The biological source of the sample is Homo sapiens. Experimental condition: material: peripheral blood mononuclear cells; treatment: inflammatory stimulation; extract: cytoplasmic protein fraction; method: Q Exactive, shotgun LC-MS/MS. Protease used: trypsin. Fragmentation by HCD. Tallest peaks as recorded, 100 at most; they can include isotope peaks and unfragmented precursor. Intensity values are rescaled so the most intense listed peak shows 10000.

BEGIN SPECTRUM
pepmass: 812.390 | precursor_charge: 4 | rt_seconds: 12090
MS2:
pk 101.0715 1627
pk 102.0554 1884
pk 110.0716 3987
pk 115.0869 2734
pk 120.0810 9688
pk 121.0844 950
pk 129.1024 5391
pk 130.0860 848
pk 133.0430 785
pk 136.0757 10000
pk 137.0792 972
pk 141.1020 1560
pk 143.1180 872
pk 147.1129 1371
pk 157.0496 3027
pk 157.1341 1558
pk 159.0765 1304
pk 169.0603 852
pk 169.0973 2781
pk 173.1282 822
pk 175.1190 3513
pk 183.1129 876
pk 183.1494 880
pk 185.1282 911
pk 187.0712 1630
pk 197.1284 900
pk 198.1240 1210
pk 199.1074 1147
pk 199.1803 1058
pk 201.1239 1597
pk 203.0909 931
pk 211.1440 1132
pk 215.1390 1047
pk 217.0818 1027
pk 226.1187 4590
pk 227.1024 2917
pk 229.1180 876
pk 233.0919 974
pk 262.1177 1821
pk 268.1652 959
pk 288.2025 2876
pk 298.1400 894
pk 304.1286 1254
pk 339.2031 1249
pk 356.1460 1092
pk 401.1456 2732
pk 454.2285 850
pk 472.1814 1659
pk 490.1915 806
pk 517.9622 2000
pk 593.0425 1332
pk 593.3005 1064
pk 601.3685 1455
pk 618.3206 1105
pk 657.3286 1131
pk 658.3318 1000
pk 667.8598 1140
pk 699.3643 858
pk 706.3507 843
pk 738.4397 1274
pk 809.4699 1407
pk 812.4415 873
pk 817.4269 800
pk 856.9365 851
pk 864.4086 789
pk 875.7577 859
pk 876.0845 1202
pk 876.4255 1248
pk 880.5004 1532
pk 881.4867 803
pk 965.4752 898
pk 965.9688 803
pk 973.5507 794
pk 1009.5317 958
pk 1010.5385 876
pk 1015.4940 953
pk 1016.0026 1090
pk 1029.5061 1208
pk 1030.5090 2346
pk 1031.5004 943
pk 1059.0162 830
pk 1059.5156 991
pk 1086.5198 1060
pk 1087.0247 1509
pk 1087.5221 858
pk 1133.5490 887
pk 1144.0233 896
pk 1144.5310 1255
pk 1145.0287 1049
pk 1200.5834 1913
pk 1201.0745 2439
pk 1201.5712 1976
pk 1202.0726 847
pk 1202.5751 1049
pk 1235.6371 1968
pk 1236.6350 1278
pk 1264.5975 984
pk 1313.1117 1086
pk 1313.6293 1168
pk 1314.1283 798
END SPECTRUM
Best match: EGYSALPQLDIERFC[+57.0215]AC[+57.0215]PEEAAHALELR picked at isotope +1, 90%
Chemical formula: C140H217N39O46S2
Bond coverage: 14 of 27
Protein match: Serine--tRNA ligase, mitochondrial (SARS2, Q9NP81)
Organism: Homo sapiens
Measured neutral mass: 3245.531 Da (M+1 peak)
Stretches of unproven order: E1-G2, Y3-L6, I11-C17, P18-E19, A24-E26
Fragment ions: 175.1190: y1, 288.2025: y2, 601.3685: y5, 738.4397: y6, 809.4699: y7, 880.5004: y8, 1009.5317: y9, 1235.6371: y11, 618.3206: y11^2, 1086.5198: y18^2, 1144.0233: y19^2, 1200.5834: y20^2, 1264.5975: y21^2, 1313.1117: y22^2, 875.7577: y22^3, 187.0712: b2, 169.0603: b2-H2O, 490.1915: b5-H2O, 102.0554: a1, 159.0765: a2, 339.2031: int LPQ, 356.1460: int PEE, 454.2285: int PQLD, 101.0715: imm Q, 110.0716: imm H, 120.0810: imm F, 133.0430: imm C(cam), 136.0757: imm Y, 121.0844: imm F M+1, 137.0792: imm Y M+1, 876.0845: y22^3 M+1, 876.4255: y22^3 M+2, 1010.5385: y9 M+1, 1087.0247: y18^2 M+1, 1087.5221: y18^2 M+2, 1144.5310: y19^2 M+1, 1145.0287: y19^2 M+2, 1201.0745: y20^2 M+1, 1201.5712: y20^2 M+2, 1202.0726: y20^2 M+3, 1236.6350: y11 M+1